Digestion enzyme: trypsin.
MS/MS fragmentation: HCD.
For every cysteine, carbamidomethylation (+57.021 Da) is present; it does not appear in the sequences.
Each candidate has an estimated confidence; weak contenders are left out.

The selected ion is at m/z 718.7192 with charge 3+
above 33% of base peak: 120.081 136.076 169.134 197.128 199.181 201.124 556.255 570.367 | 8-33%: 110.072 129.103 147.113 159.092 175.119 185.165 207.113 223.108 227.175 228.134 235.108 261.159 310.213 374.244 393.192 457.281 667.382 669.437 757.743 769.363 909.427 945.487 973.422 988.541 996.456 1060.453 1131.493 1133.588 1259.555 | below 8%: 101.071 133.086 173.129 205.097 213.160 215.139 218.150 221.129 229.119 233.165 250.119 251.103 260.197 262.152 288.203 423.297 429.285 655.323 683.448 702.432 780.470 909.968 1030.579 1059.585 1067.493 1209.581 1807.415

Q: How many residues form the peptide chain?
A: Its length is 19 residues.

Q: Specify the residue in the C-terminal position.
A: The residue is arginine (R).

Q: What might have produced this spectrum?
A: {"LLPVIFLVQASGM(+15.99)NVYMSR": "99%"}

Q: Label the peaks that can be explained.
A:
ion	m/z
y1+	175.119
y2+	262.152
y3+	393.192
y4+	556.255
y5+	655.323
y6+	769.363
y8+	973.422
y9+	1060.453
y10+	1131.493
y11+	1259.555
b2+	227.175
b4+	423.297
b6+	683.448
y8-CH4SO+	909.427
y9-CH4SO+	996.456
y10-CH4SO+	1067.493
a2+	199.181
internal LPV	310.213
internal IFL	374.244
internal PVIF	457.281
internal PVIFL	570.367
internal PVIFLV	669.437
imm(Q)	101.071
imm(F)	120.081
imm(Y)	136.076

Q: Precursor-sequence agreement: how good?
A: The theoretical m/z is 718.7198, which gives an error of -0.9 ppm.

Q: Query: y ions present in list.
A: y1, y2, y3, y4, y5, y6, y8, y9, y10 and y11.